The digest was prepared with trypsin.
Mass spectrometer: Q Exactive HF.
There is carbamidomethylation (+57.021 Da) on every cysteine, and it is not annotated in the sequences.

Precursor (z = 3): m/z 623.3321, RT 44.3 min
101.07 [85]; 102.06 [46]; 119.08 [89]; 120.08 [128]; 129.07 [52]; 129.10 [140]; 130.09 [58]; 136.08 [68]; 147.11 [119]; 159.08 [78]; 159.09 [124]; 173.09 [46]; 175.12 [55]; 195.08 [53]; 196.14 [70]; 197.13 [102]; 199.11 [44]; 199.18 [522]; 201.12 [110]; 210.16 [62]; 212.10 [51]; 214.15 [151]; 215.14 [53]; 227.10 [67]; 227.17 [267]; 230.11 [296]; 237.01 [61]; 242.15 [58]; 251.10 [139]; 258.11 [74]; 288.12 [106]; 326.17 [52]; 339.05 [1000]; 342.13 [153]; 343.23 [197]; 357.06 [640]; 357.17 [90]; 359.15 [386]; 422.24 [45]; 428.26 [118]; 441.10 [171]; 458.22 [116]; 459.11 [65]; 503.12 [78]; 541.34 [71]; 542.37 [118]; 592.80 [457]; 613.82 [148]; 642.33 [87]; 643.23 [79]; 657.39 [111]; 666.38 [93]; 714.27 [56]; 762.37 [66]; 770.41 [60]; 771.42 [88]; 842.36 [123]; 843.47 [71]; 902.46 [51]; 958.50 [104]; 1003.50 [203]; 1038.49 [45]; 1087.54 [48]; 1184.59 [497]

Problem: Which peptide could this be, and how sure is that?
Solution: LLTQEVPEDWDAKPVK
Posterior probability: 99%
Other contenders: -

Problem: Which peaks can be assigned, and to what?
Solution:
101.07: imm. Q
102.06: imm. E
129.10: y1-H2O
130.09: y1-NH3
147.11: y1
159.09: imm. W
199.18: a2
227.17: b2
326.17: int EVP
342.13: int PED
343.23: y3
357.17: int QEV
359.15: int TQE
422.24: y7++
458.22: int TQEV
542.37: y5
592.80: y10++
642.33: y11++
643.23: int PEDWD
657.39: y6
666.38: b6-H2O
714.27: int PEDWDA
762.37: y13-NH3++
843.47: y7
958.50: y8
1087.54: y9
1184.59: y10